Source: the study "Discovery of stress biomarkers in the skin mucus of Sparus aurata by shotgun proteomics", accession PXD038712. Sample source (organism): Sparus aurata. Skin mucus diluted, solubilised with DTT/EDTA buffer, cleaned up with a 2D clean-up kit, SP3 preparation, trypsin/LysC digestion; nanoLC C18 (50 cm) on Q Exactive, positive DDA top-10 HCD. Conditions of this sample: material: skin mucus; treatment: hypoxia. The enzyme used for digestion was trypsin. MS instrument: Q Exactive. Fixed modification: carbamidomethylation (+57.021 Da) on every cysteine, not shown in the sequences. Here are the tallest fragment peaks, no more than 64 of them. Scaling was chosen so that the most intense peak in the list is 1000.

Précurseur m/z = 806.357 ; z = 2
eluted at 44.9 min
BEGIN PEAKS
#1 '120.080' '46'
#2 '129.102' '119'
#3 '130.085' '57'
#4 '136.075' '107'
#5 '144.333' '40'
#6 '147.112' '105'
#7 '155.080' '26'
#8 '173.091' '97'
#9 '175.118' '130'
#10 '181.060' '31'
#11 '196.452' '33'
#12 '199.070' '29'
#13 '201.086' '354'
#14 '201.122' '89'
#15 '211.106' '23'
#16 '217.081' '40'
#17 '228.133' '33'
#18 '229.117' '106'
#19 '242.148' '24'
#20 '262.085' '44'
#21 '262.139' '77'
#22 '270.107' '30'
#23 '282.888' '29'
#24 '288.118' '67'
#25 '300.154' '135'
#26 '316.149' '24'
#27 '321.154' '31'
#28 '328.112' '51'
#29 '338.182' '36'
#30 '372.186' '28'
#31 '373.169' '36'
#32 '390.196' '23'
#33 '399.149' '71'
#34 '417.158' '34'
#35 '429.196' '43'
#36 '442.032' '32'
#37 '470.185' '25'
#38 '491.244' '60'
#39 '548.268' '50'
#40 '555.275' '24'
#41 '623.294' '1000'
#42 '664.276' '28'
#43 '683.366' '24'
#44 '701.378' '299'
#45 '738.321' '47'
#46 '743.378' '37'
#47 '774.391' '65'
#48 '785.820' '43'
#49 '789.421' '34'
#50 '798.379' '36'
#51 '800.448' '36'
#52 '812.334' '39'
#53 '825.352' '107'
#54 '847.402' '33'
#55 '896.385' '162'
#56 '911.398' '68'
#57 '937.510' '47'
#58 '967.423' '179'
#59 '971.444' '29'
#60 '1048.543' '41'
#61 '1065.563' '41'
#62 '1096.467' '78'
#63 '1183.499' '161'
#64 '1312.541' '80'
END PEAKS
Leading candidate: AEVESEAASDPGMYR [0.90]
Modifications: none
Intensity explained: 62%
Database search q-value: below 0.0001
Protein match: tRNA (uracil(54)-C(5))-methyltransferase (TRMT2A, A0A671YJT8)
Location: 40-54
Protein's organism: Sparus aurata
Explained peaks:
- y1, 175.118
- y2, 338.182
- y5, 623.294
- y6, 738.321
- y7, 825.352
- y8, 896.385
- y9, 967.423
- y10, 1096.467
- y11, 1183.499
- y12, 1312.541
- b2, 201.086
- b3, 300.154
- b4, 429.196
- y2-NH3, 321.154
- a2, 173.091
- int PG, 155.080
- int ES-H2O, 199.070
- int EV-CO, 201.122
- int EV-H2O, 211.106
- int ES, 217.081
- int EV, 229.117
- int DPG, 270.107
- int SEA, 288.118
- int VES, 316.149
- int ESEA, 417.158
- Y immonium, 136.075
Another precursor seems to contribute: NM[+15.9949]EGVQHVPLTQDK, charge 2, m/z 806.39; its peaks: y1 147.112, b2 262.085, y2 262.139, y3 390.196, y4 491.244, y6 701.378, y7 800.448, b7 812.334, b8 911.398, y8 937.510, y9 1065.563